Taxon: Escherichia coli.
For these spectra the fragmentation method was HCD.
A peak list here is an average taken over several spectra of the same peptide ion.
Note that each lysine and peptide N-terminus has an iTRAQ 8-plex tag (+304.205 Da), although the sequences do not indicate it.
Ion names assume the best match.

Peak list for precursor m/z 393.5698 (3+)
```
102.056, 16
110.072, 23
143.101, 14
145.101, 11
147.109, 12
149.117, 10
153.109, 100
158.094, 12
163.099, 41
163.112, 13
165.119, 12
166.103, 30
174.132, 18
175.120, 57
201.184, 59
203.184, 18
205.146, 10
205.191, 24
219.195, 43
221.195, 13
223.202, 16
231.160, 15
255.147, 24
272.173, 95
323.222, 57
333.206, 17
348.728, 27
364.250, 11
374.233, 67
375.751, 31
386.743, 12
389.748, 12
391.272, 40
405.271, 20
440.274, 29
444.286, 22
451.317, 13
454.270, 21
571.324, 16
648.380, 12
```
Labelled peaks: 175.12 [y1 +R]; 272.17 [y2 +P]; 571.32 [y5 +GIE]; 231.16 [b1^2 +R]; 333.21 [b3^2 +FG]; 389.75 [b4^2 +I]; 454.27 [b5^2 +E]; 158.09 [y1-NH3]; 255.15 [y2-NH3]; 648.38 [b3-NH3]; 102.06 [Imm-E]
Proposed peptides:
1. RFGIEPR: 99%
PTMs: only the fixed ones
Elemental formula: C46[13C]7H87N16[15N]O13
Calculated monoisotopic mass: 1177.6874 Da
Source protein: NADP-dependent malic enzyme (maeB, P76558)
Location: 622-628
Protein's organism: Escherichia coli